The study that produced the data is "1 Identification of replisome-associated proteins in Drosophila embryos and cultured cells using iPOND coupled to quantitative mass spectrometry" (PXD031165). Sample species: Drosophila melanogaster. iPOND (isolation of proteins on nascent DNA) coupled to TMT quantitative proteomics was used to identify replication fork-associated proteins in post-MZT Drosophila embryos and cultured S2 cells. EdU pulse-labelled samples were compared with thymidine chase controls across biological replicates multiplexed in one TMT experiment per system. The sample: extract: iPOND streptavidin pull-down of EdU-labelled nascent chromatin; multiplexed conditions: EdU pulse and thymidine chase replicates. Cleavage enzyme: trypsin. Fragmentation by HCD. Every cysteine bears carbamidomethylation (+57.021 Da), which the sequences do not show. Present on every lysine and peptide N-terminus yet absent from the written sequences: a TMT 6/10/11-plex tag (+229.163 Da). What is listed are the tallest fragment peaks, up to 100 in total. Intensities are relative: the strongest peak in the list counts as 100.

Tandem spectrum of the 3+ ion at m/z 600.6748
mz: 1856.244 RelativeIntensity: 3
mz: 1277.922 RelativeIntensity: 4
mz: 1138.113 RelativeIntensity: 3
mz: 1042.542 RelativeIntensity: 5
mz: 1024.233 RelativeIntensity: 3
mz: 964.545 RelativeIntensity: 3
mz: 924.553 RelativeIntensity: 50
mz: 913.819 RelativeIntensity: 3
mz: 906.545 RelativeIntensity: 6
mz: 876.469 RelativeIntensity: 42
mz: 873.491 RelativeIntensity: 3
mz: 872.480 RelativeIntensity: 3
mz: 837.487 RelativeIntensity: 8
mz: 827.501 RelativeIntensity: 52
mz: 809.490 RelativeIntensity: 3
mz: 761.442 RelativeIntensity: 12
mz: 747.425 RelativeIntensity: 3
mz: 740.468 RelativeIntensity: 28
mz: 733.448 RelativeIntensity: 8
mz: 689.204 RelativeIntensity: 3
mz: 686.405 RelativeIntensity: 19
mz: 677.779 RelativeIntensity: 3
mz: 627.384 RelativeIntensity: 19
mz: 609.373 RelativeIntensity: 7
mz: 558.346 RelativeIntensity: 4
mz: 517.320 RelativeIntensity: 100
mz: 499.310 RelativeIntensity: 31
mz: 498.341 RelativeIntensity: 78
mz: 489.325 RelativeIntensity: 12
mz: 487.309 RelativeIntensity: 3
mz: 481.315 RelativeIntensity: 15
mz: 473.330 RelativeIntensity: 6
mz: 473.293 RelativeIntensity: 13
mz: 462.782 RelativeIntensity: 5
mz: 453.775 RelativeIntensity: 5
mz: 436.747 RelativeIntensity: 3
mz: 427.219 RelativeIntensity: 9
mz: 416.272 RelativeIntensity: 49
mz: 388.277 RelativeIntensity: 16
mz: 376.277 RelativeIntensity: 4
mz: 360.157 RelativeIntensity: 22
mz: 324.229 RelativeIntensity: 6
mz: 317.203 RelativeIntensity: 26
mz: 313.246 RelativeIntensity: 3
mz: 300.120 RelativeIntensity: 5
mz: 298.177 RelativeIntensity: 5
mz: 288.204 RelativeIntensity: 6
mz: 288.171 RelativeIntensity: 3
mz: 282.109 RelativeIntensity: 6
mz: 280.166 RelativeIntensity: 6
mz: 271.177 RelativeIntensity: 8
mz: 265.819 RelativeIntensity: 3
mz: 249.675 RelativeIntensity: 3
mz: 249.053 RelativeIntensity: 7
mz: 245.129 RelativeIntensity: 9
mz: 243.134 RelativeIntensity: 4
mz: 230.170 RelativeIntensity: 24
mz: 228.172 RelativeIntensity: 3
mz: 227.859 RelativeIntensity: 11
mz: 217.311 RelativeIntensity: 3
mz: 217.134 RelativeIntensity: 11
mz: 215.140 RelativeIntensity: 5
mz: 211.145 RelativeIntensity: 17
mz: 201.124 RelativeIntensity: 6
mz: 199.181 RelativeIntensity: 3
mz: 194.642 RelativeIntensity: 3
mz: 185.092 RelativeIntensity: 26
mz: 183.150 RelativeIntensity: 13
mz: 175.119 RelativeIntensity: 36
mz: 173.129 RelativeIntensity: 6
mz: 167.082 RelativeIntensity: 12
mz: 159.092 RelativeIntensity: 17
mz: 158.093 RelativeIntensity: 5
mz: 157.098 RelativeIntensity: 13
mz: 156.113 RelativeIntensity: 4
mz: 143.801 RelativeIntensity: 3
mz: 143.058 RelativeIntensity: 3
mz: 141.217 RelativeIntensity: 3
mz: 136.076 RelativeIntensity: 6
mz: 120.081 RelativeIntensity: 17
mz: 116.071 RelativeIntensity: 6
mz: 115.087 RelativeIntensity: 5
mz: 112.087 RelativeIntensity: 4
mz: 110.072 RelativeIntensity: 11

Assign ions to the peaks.
b3 = 517.320, y4 = 498.341, y7 = 827.501, y8 = 924.553, b2 = 416.272, b6 = 876.469, y1 = 175.119, b3-H2O = 499.310, y6 = 740.468, b1 = 317.203, int. PS = 185.092, intact tag = 230.170, int. PFD = 360.157, y5 = 627.384, imm F = 120.081, int. PL = 211.145, a2 = 388.277, y4-NH3 = 481.315, int. PL-CO = 183.150, int. PS-CO = 157.098, a3 = 489.325, b5 = 761.442, int. PS-H2O = 167.082, int. PF-CO = 217.134, int. PF = 245.129, int. PSLE = 427.219, y2-NH3 = 271.177, a5 = 733.448, y5-H2O = 609.373, y2 = 288.204, int. VTP-H2O = 280.166, int. VT-CO = 173.129, int. PLL = 324.229, int. DPS-H2O = 282.109, y8-H2O = 906.545, int. VT = 201.124, y1-NH3 = 158.093, int. DPS = 300.120, int. VTP = 298.177, y8^2 = 462.782, b8-H2O = 1042.542, y8-H2O^2 = 453.775, int. LE-CO = 215.140, int. LE = 243.134, imm R-NH3 = 112.087, y4^2 = 249.675, y7-H2O = 809.490

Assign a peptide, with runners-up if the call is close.
  SVTPFDPSLEPLLR (confidence 99%)

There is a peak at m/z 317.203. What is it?
The peak at m/z 317.203 is assigned to b1, which represents the first residue (S), charge 1+.